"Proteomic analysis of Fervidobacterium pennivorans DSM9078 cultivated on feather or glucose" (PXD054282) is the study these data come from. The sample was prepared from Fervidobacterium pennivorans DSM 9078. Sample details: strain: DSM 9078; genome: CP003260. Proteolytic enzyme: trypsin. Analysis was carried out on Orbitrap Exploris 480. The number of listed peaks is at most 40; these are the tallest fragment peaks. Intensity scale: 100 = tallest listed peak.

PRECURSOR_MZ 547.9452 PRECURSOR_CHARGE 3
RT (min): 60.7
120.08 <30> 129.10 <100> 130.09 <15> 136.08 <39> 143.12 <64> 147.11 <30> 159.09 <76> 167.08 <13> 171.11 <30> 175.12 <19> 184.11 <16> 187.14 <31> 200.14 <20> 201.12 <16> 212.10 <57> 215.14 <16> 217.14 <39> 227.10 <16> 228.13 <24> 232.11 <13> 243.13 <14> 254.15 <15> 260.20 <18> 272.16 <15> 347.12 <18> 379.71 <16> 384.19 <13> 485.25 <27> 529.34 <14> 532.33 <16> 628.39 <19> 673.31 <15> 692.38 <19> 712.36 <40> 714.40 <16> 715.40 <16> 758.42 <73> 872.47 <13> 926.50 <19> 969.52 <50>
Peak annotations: [(147.11, "y1+ +K"), (532.33, "y4+ +WAK"), (758.42, "y6+ +PE"), (379.71, "y6++"), (872.47, "y7+ +N"), (969.52, "y8+ +P"), (347.12, "b2+ +WC(cam)"), (673.31, "b6+"), (129.10, "y1-H2O+"), (130.09, "y1-NH3+"), (228.13, "int. VAG"), (254.15, "int. GVP"), (159.09, "imm W")]
Rank 1: WC(cam)VAGVPNPEWAKK - 90%
Modifications: carbamidomethylation on C2
Formula: C76H112N20O19S
Precursor mass error: +0.3 ppm
Share of listed intensity explained: 42%
Bond coverage: 6 of 13
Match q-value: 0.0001
Protein match: Leucyl aminopeptidase (Aminopeptidase T) (Ferpe_0941, H9UC08)
Protein's organism: Fervidobacterium pennivorans
Precursor neutral mass: 1640.814 Da
Residues whose order the peaks leave open: W1-C2, V3-V6, P9-E10, W11-K13